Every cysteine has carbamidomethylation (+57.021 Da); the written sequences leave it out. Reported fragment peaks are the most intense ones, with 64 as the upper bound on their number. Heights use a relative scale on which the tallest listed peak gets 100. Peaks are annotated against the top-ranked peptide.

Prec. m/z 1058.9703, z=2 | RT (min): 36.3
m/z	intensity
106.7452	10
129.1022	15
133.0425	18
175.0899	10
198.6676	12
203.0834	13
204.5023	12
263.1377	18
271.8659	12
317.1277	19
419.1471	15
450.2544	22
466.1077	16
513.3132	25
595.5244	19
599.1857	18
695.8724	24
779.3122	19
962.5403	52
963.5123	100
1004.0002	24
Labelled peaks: 450.2544 [y4], 317.1277 [b3], 129.1022 [y1-H2O], 203.0834 [b2], 175.0899 [a2]
What it could be:
1) AMNYDDEVDETREVTTTK	low

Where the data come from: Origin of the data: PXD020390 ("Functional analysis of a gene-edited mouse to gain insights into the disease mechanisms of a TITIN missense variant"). Derived from Mus musculus. Conditions of this sample: material: heart. Proteins were proteolysed with trypsin. Mass spectrometer used: Q Exactive.